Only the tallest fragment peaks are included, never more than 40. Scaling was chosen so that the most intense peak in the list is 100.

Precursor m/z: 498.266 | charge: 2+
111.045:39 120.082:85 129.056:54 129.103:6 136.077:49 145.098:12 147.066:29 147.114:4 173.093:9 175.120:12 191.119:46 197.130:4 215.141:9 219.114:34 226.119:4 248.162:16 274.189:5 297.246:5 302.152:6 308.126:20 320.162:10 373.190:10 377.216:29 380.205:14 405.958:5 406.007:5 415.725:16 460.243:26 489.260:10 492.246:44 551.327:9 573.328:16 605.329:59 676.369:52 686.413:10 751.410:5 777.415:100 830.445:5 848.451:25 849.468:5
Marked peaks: imm(F) = 120.082, int. AT-CO = 145.098, int. AT = 173.093, y1 = 175.120, a2 = 191.119, b2 = 219.114, b3-H2O = 302.152, b3 = 320.162, b4-H2O = 373.190, y3 = 377.216, y7-H2O^2 = 380.205, y8-H2O^2 = 415.725, precursor-H2O^2 = 489.260, y4 = 492.246, y5 = 605.329, y6 = 676.369, y7 = 777.415, y8-H2O = 830.445, y8 = 848.451
Candidate: FATALDTTR
How sure: confident, 99%
Other possibilities: none
Formula: C43H70N12O15 | Calculated monoisotopic mass: 994.5084 Da | Explained intensity: 64% | From protein: HAUS augmin-like complex subunit 8 (HAUS8, Q9BT25) | Precursor neutral mass: 994.517 Da

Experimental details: The sample analysed here came from Homo sapiens. Precursors were fragmented using HCD.